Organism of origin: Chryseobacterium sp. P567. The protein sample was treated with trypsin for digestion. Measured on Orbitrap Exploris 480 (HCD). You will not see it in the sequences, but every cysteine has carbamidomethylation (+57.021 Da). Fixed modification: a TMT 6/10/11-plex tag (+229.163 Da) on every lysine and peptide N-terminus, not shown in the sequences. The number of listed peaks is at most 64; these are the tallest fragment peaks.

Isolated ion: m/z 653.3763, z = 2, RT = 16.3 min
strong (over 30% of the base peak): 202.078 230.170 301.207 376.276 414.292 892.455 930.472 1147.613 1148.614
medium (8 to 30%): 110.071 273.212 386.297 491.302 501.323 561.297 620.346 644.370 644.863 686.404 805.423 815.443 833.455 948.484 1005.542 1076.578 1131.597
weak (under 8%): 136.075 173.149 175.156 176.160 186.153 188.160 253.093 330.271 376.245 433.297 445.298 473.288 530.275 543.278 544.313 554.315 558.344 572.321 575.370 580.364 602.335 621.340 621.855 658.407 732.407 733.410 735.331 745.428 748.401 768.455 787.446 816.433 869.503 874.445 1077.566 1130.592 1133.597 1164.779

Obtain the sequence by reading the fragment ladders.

Since the precursor at m/z 653.3763 has charge 2+, its neutral mass is 1304.738 Da.

The y ladder begins at 19.018 (water plus a proton) and is read from the C-terminus:
y1 376.276: +357.258 = K(+229.16)
y2 491.302: +115.026 = a gap consistent with D
y3 620.346: +129.044 = E
y4 748.401: +128.055 = Q
y5 805.423: +57.022 = G
y6 892.455: +87.032 = S
y7 1005.542: +113.087 = L/I
From: last y ion; to: whole peptide (MH+); difference: 300.20 = A with the terminal +229.16

From a start of one proton (1.007), the b ions read from the N-terminal end:
b1 301.207: +300.200 = A with the terminal +229.16
b2 414.292: +113.085 = L/I
b3 501.323: +87.031 = S
b4 558.344: +57.021 = G
b5 686.404: +128.060 = Q
b6 815.443: +129.039 = E
b7 930.472: +115.029 = a gap consistent with D
Subtract the last b ion from the whole peptide (MH+, less water): 357.26 = K(+229.16)

What the steps support is ALSGQE(115.029 Da)K; they leave the rest open. L = Leu or Ile.

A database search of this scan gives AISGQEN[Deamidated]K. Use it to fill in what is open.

- N[Deamidated]: calculated 115.027, observed 115.029
Total: 1304.734 Da calculated, 1304.738 Da from the precursor.

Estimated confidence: 99%
Assigned peaks: y1 = 376.276 | tag ion = 230.170 | b1 = 301.207 | b7 = 930.472 | y6 = 892.455 | b2 = 414.292 | y2 = 491.302 | y7 = 1005.542 | b3 = 501.323 | precursor-H2O 2+ = 644.370 | y5 = 805.423 | precursor-NH3 2+ = 644.863 | a1 = 273.212 | b6 = 815.443 | a2 = 386.297 | y3 = 620.346 | b5 = 686.404 | b4 = 558.344 | a6 = 787.446 | a5 = 658.407 | y4 = 748.401 | y6-H2O = 874.445 | y3-H2O = 602.335